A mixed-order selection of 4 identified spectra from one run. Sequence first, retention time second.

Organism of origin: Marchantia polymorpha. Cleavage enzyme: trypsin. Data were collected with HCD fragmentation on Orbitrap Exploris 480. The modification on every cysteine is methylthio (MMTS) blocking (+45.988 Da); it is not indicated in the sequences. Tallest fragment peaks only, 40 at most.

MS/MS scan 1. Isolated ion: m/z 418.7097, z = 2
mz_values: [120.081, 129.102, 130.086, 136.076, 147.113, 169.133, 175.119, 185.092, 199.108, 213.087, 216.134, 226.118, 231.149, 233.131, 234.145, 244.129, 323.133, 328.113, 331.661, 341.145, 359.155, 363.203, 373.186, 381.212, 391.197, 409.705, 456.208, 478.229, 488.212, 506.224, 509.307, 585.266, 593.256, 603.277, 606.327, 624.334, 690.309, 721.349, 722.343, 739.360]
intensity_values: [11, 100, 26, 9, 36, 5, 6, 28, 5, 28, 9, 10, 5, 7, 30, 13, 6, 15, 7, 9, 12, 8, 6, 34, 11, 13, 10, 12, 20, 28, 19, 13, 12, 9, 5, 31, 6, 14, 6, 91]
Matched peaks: [(147.113, "y_1 +K"), (234.145, "y_2 +S"), (381.212, "y_3 +F"), (509.307, "y_4 +K"), (624.334, "y_5 +D"), (739.360, "y_6 +D"), (213.087, "b_2 +PD"), (328.113, "b_3 +D"), (456.208, "b_4 +K"), (603.277, "b_5 +F"), (690.309, "b_6 +S"), (129.102, "y_1-H2O"), (130.086, "y_1-NH3"), (216.134, "y_2-H2O"), (363.203, "y_3-H2O"), (606.327, "y_5-H2O"), (721.349, "y_6-H2O"), (585.266, "b_5-H2O"), (185.092, "a_2"), (409.705, "p-H2O++"), (244.129, "internal DK"), (359.155, "internal DDK"), (391.197, "internal DKF"), (478.229, "internal DKFS"), (506.224, "internal DDKF"), (120.081, "imm F")]
Putative peptide: PDDKFSK 0.99
Elution time: 37.9 minutes

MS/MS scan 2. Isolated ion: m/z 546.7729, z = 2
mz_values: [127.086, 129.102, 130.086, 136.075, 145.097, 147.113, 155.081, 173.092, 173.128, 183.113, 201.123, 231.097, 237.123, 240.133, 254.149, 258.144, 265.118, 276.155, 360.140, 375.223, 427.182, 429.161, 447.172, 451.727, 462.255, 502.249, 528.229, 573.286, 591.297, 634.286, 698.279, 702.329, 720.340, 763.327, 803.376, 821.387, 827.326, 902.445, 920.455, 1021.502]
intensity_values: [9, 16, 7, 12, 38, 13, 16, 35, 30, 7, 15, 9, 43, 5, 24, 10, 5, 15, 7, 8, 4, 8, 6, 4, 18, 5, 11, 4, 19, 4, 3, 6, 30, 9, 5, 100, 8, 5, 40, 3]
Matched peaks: [(147.113, "y_1 +K"), (276.155, "y_2 +E"), (375.223, "y_3 +V"), (462.255, "y_4 +S"), (591.297, "y_5 +E"), (720.340, "y_6 +E"), (821.387, "y_7 +T"), (920.455, "y_8 +V"), (1021.502, "y_9 +T"), (173.092, "b_2 +AT"), (502.249, "b_5 +VTE"), (129.102, "y_1-H2O"), (130.086, "y_1-NH3"), (258.144, "y_2-H2O"), (573.286, "y_5-H2O"), (702.329, "y_6-H2O"), (803.376, "y_7-H2O"), (902.445, "y_8-H2O"), (451.727, "y_8-H2O++"), (155.081, "b_2-H2O"), (254.149, "b_3-H2O"), (145.097, "a_2"), (173.128, "internal TV-CO"), (183.113, "internal TV-H2O"), (201.123, "internal TV"), (231.097, "internal TE"), (360.140, "internal TEE"), (447.172, "internal TEES")]
Putative peptide: ATVTEESVEK 0.99
Elution time: 29.2 minutes

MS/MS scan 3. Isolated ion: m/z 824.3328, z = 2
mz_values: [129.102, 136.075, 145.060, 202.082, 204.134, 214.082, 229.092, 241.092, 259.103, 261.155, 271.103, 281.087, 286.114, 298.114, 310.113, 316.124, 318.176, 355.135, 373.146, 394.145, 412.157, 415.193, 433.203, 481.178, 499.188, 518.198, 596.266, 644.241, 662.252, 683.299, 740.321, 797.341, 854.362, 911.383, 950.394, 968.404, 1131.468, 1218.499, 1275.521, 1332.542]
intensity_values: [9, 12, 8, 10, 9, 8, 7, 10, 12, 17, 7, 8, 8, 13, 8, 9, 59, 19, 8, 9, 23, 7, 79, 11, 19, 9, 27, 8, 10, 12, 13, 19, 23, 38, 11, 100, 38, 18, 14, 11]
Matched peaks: [(204.134, "y_2 +GK"), (261.155, "y_3 +G"), (318.176, "y_4 +G"), (433.203, "y_5 +N(deam)"), (596.266, "y_6 +Y"), (683.299, "y_7 +S"), (740.321, "y_8 +G"), (797.341, "y_9 +G"), (854.362, "y_10 +G"), (911.383, "y_11 +G"), (968.404, "y_12 +G"), (1131.468, "y_13 +Y"), (1218.499, "y_14 +S"), (1275.521, "y_15 +G"), (1332.542, "y_16 +G"), (145.060, "b_2 +SG"), (202.082, "b_3 +G"), (259.103, "b_4 +G"), (316.124, "b_5 +G"), (373.146, "b_6 +G"), (129.102, "y_1-H2O"), (950.394, "y_12-H2O"), (241.092, "b_4-H2O"), (298.114, "b_5-H2O"), (355.135, "b_6-H2O"), (412.157, "b_7-H2O"), (499.188, "b_8-H2O"), (662.252, "b_9-H2O"), (229.092, "internal GGGG"), (136.075, "imm Y")]
Putative peptide: SGGGGGGSYGGGGGSYN(deam)GGGK 0.99
Elution time: 28.5 minutes

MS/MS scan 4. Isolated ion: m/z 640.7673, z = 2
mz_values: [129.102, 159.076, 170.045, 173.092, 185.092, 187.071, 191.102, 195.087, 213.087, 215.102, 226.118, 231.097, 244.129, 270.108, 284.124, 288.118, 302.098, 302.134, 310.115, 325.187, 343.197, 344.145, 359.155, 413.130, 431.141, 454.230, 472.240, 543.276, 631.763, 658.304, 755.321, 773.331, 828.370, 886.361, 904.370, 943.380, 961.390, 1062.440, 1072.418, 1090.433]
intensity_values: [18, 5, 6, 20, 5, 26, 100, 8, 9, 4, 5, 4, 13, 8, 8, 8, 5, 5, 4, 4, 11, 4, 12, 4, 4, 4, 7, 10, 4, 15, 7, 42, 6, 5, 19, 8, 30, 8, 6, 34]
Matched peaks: [(191.102, "y_2 +TA"), (244.129, "b_2 +KD"), (343.197, "b_3 +V"), (472.240, "b_4 +E"), (543.276, "b_5 +A"), (658.304, "b_6 +D"), (773.331, "b_7 +D"), (904.370, "b_8 +M"), (961.390, "b_9 +G"), (1090.433, "b_10 +E"), (173.092, "y_2-H2O"), (302.134, "y_3-H2O"), (359.155, "y_4-H2O"), (226.118, "b_2-H2O"), (325.187, "b_3-H2O"), (454.230, "b_4-H2O"), (755.321, "b_7-H2O"), (886.361, "b_8-H2O"), (943.380, "b_9-H2O"), (1072.418, "b_10-H2O"), (1062.440, "a_10"), (631.763, "p-H2O++"), (159.076, "internal AD-CO"), (187.071, "internal AD"), (213.087, "internal ET-H2O"), (215.102, "internal DV"), (231.097, "internal ET"), (270.108, "internal GET-H2O"), (288.118, "internal GET"), (302.098, "internal ADD"), (344.145, "internal DVE"), (431.141, "internal EADD")]
Putative peptide: KDVEADDMGETA 0.99
Elution time: 39.3 minutes